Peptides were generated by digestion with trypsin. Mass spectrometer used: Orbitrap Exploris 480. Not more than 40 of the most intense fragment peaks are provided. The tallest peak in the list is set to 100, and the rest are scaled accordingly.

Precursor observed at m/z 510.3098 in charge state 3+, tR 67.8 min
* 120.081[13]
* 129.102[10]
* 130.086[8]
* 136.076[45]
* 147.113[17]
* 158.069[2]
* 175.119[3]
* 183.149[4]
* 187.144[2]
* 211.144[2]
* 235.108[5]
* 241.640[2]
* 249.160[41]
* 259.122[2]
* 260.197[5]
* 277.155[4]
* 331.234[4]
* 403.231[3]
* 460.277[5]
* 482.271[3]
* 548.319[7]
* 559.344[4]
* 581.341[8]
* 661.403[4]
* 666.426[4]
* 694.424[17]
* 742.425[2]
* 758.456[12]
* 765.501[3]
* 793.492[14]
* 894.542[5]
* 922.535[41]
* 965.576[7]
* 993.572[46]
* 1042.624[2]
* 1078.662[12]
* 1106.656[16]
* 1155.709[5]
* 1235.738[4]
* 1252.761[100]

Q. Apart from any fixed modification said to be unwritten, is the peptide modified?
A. The answer is no.

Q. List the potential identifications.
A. YIPIRDVLVEAIK
Confidence: 0.98

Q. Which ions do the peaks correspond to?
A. 1252.761 is y11; 136.076 is Y immonium; 249.160 is a2; 147.113 is y1; 694.424 is internal-PIRDVL; 129.102 is y1-H2O; 130.086 is y1-NH3; 581.341 is internal-PIRDV; 260.197 is y2; 1155.709 is y10; 460.277 is y4; 559.344 is y5; 183.149 is internal-IP-CO; 331.234 is y3; 277.155 is b2; 1235.738 is y11-NH3; 482.271 is internal-PIRD; 1042.624 is y9; 211.144 is internal-IP